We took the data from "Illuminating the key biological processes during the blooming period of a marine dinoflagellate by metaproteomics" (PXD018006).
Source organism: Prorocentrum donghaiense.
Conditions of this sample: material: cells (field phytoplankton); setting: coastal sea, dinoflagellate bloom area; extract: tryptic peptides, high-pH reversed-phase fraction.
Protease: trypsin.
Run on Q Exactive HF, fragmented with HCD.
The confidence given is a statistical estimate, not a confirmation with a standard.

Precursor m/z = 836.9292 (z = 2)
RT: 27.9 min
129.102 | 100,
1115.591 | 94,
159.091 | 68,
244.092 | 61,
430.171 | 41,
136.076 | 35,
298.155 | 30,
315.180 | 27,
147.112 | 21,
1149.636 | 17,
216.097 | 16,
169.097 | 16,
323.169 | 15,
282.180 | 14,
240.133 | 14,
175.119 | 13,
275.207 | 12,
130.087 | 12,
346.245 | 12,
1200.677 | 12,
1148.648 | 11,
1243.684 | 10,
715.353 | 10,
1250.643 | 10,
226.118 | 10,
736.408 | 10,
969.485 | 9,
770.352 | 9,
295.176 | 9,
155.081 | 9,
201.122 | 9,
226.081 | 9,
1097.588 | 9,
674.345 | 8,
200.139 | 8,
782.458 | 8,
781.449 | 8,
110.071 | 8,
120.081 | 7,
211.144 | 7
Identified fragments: 147.112 -> y1, 275.207 -> y2, 346.245 -> y3, 1115.591 -> y10, 1243.684 -> y11, 244.092 -> b2, 430.171 -> b3, 770.352 -> b6, 129.102 -> y1-18, 130.087 -> y1-17, 1097.588 -> y10-18, 226.081 -> b2-18, 216.097 -> a2, 200.139 -> int(AK), 201.122 -> int(IS), 315.180 -> int(WK), 159.091 -> W immonium
What it could be:
1. NEWKPDISLEDAKK (prob. 99%)
Formula: C74H117N19O25
Precursor error: -1.8 ppm
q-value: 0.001
Order not shown by the fragments: N1-E2, P5-D6, I7-D11